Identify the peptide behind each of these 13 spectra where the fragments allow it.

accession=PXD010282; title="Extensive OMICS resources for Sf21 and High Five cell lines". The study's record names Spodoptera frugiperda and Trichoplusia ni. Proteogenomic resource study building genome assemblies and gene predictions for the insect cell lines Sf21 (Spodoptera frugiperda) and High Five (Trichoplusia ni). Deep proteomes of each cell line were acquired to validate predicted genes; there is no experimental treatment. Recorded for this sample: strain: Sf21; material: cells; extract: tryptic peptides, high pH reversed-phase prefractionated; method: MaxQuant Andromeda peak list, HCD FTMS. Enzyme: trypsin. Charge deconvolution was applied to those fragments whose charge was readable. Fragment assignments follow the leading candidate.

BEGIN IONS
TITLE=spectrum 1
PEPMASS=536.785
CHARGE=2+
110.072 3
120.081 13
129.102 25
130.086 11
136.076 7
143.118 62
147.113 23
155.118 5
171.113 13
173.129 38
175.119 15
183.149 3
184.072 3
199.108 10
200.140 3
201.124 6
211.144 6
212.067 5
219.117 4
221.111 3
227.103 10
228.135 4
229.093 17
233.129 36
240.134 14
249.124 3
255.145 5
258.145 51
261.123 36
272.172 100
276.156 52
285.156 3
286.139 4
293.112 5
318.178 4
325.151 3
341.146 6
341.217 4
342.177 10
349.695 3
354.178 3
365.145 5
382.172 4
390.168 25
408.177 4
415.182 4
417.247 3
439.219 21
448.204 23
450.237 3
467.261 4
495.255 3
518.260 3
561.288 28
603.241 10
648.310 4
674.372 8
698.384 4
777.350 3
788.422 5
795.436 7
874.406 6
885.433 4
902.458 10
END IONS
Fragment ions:
mz,ion
147.113,y1 +K
276.156,y2 +E
448.204,y4 +GD
561.288,y5 +L
674.372,y6 +I
788.422,y7 +N
902.458,y8 +N
171.113,b2 +GI
285.156,b3 +N
129.102,y1-H2O
130.086,y1-NH3
258.145,y2-H2O
885.433,y8-NH3
382.172,b4-NH3
495.255,b5-NH3
143.118,a2
286.139,int(LGD)
341.217,int(NIL)
342.177,int(INN)
415.182,int(LGDE)
Call: GINNILGDEK
Probability: 0.99

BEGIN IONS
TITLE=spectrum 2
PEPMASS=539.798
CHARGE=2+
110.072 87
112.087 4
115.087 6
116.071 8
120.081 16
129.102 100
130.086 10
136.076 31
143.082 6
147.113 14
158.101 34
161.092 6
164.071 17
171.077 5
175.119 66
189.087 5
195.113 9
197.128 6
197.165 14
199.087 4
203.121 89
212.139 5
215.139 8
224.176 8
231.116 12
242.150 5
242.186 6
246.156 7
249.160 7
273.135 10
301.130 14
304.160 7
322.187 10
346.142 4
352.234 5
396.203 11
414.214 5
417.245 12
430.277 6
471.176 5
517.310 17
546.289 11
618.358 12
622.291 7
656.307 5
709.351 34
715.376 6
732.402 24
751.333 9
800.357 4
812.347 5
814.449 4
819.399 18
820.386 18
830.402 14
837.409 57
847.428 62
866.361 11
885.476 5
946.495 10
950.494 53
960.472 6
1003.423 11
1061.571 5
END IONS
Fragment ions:
mz,ion
175.119,y1 +R
304.160,y2 +E
417.245,y3 +I
546.289,y4 +E
709.351,y5 +Y
837.409,y6 +Q
950.494,y7 +L
242.186,b2 +KL
819.399,y6-H2O
820.386,y6-NH3
224.176,b2-H2O
352.234,b3-H2O
112.087,R-NH3 immonium
136.076,Y immonium
Call: KLQYEIER
Probability: 0.99

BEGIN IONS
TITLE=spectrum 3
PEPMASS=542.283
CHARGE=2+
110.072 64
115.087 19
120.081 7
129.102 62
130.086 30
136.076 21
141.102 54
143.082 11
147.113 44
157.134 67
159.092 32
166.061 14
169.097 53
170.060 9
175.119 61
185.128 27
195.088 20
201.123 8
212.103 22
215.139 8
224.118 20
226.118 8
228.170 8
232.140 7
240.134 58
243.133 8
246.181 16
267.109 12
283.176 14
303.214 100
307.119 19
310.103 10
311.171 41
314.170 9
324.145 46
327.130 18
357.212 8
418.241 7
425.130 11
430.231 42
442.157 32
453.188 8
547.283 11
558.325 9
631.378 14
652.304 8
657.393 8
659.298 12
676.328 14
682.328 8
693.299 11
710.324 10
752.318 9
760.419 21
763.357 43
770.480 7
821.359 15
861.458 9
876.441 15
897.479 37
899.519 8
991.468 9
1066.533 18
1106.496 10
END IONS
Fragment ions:
mz,ion
147.113,y1 +K
246.181,y2 +V
631.378,y6
760.419,y7 +E
897.479,y8 +H
324.145,b2 +WH
453.188,b3 +E
710.324,b6 +SGL
129.102,y1-H2O
130.086,y1-NH3
228.170,y2-H2O
357.212,y3-NH3
821.359,b7-NH3
682.328,a6
110.072,H immonium
159.092,W immonium
Call: WHESGLQVK
Probability: 0.99

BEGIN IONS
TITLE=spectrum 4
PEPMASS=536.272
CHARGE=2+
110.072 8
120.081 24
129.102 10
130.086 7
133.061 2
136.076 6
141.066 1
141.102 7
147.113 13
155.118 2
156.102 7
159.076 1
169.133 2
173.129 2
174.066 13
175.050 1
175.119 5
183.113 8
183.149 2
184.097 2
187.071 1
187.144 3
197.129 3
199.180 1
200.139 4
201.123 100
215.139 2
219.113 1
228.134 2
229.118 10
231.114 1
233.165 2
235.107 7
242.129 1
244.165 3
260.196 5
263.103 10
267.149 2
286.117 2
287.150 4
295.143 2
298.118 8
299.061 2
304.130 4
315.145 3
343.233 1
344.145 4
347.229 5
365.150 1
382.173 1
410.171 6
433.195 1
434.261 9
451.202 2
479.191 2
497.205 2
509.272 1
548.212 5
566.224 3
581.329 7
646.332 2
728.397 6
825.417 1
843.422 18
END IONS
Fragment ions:
mz,ion
147.113,y1 +K
260.196,y2 +I
347.229,y3 +S
434.261,y4 +S
581.329,y5 +F
728.397,y6 +F
843.422,y7 +D
229.118,b2 +DI
344.145,b3 +D
129.102,y1-H2O
130.086,y1-NH3
825.417,y7-H2O
201.123,a2
235.107,int(FS)
263.103,int(DF)
267.149,int(FF-CO)
295.143,int(FF)
382.173,int(FFS)
410.171,int(DFF)
497.205,int(DFFS)
120.081,F immonium
Call: DIDFFSSIK
Probability: 0.99

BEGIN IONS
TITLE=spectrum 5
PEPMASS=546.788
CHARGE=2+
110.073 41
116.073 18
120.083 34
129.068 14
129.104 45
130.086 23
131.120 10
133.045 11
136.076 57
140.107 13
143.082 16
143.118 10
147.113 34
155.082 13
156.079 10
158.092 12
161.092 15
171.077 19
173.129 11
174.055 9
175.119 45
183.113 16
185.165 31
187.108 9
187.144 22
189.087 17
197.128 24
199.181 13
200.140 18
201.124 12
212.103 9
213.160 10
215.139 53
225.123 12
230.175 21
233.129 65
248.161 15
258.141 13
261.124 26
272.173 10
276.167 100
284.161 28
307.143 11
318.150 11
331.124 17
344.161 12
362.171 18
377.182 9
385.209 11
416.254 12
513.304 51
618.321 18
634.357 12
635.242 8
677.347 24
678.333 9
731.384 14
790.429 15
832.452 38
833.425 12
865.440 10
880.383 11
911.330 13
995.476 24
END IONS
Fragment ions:
mz,ion
175.119,y1 +R
276.167,y2 +T
865.440,y7
158.092,y1-NH3
200.140,a2
136.076,Y immonium
Call: QVPLYTDTR
Probability: 0.65
Also possible: PYTIVQDTR (0.15); other (0.20)

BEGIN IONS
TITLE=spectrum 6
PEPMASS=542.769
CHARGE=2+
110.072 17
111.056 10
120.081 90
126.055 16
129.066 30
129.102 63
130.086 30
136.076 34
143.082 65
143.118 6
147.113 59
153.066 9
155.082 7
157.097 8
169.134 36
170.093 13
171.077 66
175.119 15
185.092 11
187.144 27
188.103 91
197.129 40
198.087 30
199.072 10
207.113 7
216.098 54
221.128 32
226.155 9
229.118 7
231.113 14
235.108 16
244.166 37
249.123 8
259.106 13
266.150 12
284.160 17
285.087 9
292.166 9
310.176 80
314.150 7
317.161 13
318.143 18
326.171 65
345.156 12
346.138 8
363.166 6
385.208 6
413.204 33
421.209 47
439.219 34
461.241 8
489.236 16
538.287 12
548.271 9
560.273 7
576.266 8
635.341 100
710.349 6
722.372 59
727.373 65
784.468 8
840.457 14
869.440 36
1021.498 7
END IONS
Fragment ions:
mz,ion
147.113,y1 +K
310.176,y2 +Y
439.219,y3 +E
538.287,y4 +V
635.341,y5 +P
722.372,y6 +S
869.440,y7 +F
216.098,b2 +NT
363.166,b3 +F
129.102,y1-H2O
130.086,y1-NH3
292.166,y2-H2O
421.209,y3-H2O
198.087,b2-H2O
199.072,b2-NH3
345.156,b3-H2O
346.138,b3-NH3
188.103,a2
157.097,int(SP-CO)
169.134,int(PV-CO)
185.092,int(SP)
197.129,int(PV)
207.113,int(FS-CO)
221.128,int(TF-CO)
229.118,int(VE)
231.113,int(TF-H2O)
235.108,int(FS)
249.123,int(TF)
266.150,int(SPV-H2O)
284.160,int(SPV)
326.171,int(PVE)
413.204,int(SPVE)
489.236,int(PVEY)
120.081,F immonium
136.076,Y immonium
Call: NTFSPVEYK
Probability: 0.99

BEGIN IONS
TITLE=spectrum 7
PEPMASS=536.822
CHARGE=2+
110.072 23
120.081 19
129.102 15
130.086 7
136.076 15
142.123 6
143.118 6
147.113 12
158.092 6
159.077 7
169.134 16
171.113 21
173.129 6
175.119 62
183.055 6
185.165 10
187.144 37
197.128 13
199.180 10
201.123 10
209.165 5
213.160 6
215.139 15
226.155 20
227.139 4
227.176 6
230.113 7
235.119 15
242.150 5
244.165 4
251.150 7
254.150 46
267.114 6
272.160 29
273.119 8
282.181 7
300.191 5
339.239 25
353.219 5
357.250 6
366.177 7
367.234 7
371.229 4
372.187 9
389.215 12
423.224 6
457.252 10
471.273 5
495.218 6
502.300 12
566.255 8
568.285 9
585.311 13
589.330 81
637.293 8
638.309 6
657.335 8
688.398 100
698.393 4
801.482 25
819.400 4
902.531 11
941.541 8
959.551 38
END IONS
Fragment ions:
mz,ion
175.119,y1 +R
389.215,y3 +VD
502.300,y4 +I
589.330,y5 +S
688.398,y6 +V
801.482,y7 +I
902.531,y8 +T
959.551,y9 +G
171.113,b2 +IG
272.160,b3 +T
158.092,y1-NH3
273.119,y2-NH3
372.187,y3-NH3
941.541,y9-H2O
471.273,y9-H2O²⁺
254.150,b3-H2O
367.234,b4-H2O
143.118,a2
244.165,a3
159.077,int(GT)
173.129,int(SI-CO)
185.165,int(IV-CO)
187.144,int(TI-CO)
197.128,int(TI-H2O)
201.123,int(SI)
213.160,int(IV)
215.139,int(TI)
282.181,int(IVS-H2O)
300.191,int(IVS)
371.229,int(GTIV)
Call: IGTIVSIVDR
Probability: 0.99

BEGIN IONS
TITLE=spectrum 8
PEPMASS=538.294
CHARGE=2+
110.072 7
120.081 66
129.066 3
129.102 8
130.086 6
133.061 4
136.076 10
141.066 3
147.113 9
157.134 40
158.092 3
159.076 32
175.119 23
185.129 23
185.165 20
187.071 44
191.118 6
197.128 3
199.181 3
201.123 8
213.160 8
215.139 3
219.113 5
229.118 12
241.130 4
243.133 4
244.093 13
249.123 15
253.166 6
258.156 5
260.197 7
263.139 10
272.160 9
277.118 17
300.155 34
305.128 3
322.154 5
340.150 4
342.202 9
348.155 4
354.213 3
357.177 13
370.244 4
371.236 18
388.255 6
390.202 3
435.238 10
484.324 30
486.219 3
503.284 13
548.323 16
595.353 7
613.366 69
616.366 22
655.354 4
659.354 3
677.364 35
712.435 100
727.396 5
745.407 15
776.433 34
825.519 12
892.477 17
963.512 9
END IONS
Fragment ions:
mz,ion
175.119,y1 +R
322.154,y2 +M(ox)
435.238,y3 +I
548.323,y4 +L
677.364,y5 +E
776.433,y6 +V
187.071,b2 +DA
300.155,b3 +I
158.092,y1-NH3
258.156,y2-CH4SO
305.128,y2-NH3
484.324,y4-CH4SO
613.366,y5-CH4SO
659.354,y5-H2O
712.435,y6-CH4SO
825.519,y7-CH4SO
159.076,a2
272.160,a3
342.202,int(IVE)
Call: DAIVELIM(ox)R
Probability: 0.99

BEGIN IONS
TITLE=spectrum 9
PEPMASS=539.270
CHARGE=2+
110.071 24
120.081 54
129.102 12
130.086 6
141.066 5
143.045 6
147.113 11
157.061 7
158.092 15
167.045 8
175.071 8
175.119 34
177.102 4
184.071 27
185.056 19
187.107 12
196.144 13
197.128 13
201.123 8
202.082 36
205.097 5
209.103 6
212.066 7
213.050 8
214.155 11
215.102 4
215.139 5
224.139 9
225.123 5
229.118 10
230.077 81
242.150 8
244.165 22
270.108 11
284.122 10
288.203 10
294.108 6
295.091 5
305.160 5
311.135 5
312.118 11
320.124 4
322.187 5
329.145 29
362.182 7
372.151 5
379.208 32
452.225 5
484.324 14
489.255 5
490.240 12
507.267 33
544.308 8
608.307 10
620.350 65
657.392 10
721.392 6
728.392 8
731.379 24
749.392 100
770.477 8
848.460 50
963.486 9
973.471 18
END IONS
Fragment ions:
mz,ion
175.119,y1 +R
322.187,y2 +F
379.208,y3 +G
507.267,y4 +Q
620.350,y5 +L
749.392,y6 +E
848.460,y7 +V
963.486,y8 +D
230.077,b2 +ND
329.145,b3 +V
158.092,y1-NH3
305.160,y2-NH3
362.182,y3-NH3
489.255,y4-H2O
490.240,y4-NH3
731.379,y6-H2O
212.066,b2-H2O
213.050,b2-NH3
311.135,b3-H2O
312.118,b3-NH3
202.082,a2
177.102,int(GF-CO)
187.107,int(DV-CO)
201.123,int(VE-CO)
205.097,int(GF)
214.155,int(LQ-CO)
215.102,int(DV)
229.118,int(VE)
242.150,int(LQ)
120.081,F immonium
Call: NDVELQGFR
Probability: 0.99

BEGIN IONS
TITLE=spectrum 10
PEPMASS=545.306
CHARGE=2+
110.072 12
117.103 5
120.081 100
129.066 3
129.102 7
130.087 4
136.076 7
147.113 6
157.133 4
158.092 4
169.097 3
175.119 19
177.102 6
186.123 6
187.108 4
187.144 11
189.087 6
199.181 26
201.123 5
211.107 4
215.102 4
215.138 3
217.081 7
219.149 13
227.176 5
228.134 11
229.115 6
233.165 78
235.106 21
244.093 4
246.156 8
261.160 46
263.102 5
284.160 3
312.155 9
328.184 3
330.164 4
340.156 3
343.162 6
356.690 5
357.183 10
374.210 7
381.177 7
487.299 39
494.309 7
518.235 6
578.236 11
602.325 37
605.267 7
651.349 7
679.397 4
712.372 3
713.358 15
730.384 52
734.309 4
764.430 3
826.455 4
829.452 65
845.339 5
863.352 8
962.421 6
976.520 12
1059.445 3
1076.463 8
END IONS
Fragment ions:
mz,ion
175.119,y1 +R
246.156,y2 +A
487.299,y4 +LQ
602.325,y5 +D
730.384,y6 +Q
829.452,y7 +V
976.520,y8 +F
261.160,b2 +LF
158.092,y1-NH3
712.372,y6-H2O
713.358,y6-NH3
356.690,y6-H2O²⁺
233.165,a2
228.134,int(VQ)
244.093,int(QD)
343.162,int(VQD)
120.081,F immonium
Call: LFVQDLQAR
Probability: 0.99

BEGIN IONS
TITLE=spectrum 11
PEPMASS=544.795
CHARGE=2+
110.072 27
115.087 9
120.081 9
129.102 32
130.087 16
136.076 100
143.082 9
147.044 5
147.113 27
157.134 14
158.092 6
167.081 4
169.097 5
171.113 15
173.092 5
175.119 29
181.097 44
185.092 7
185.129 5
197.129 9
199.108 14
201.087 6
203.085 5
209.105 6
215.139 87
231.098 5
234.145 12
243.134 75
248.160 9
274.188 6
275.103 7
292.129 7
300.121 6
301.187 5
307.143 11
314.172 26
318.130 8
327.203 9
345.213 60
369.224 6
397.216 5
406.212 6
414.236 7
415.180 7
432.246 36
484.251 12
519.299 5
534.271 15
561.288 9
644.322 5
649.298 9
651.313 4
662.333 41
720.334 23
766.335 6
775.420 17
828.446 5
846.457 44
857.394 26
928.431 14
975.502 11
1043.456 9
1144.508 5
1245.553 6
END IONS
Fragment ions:
mz,ion
147.113,y1 +K
248.160,y2 +T
345.213,y3 +P
432.246,y4 +S
561.288,y5 +E
662.333,y6 +T
775.420,y7 +I
846.457,y8 +A
975.502,y9 +E
243.134,b2 +LE
314.172,b3 +A
129.102,y1-H2O
130.087,y1-NH3
327.203,y3-H2O
414.236,y4-H2O
644.322,y6-H2O
828.446,y8-H2O
215.139,a2
157.134,int(AI-CO)
167.081,int(SP-H2O)
171.113,int(PT-CO)
173.092,int(EA-CO)
181.097,int(PT-H2O)
185.092,int(SP)
185.129,int(AI)
199.108,int(PT)
201.087,int(EA)
231.098,int(TE)
300.121,int(TES-H2O)
318.130,int(TES)
415.180,int(TESP)
Call: LEAITESPTK
Probability: 0.99

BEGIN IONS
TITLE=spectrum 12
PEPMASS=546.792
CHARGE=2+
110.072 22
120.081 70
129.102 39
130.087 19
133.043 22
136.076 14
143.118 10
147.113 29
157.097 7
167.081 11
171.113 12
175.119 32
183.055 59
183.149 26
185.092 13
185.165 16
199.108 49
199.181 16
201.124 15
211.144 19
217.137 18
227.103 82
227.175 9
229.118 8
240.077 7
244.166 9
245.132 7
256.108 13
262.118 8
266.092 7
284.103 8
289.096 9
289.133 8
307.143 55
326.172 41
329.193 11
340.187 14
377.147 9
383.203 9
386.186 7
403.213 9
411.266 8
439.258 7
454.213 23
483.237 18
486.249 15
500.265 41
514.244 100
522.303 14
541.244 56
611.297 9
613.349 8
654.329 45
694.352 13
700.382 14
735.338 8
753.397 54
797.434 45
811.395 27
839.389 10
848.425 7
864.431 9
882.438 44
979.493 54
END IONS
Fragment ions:
mz,ion
147.113,y1 +K
307.143,y2 +C(cam)
454.213,y3 +F
541.244,y4 +S
654.329,y5 +I
753.397,y6 +V
882.438,y7 +E
979.493,y8 +P
211.144,b2 +LP
340.187,b3 +E
439.258,b4 +V
129.102,y1-H2O
130.087,y1-NH3
289.133,y2-H2O
262.118,y4-H2O²⁺
864.431,y7-H2O
183.149,a2
326.172,int(PEV)
120.081,F immonium
133.043,C(cam) immonium
Call: LPEVISFC(cam)K
Probability: 0.99

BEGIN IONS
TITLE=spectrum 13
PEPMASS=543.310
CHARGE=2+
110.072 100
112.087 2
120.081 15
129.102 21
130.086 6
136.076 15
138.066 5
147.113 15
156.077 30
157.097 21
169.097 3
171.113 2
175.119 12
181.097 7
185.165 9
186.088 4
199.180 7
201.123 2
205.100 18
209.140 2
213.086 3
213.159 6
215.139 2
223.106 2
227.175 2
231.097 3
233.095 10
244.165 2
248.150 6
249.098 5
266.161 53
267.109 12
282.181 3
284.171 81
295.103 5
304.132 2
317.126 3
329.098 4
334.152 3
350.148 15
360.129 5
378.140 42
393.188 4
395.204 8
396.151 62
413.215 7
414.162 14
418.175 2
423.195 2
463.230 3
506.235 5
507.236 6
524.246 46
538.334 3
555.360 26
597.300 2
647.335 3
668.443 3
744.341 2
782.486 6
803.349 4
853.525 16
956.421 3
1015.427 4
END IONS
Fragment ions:
mz,ion
175.119,y1 +R
555.360,y5
668.443,y6 +I
782.486,y7 +N
853.525,y8 +A
233.095,b2 +TM
304.132,b3 +A
418.175,b4 +N
538.334,y5-NH3
205.100,a2
112.087,R-NH3 immonium
Call: TMANIPALVR
Probability: 0.90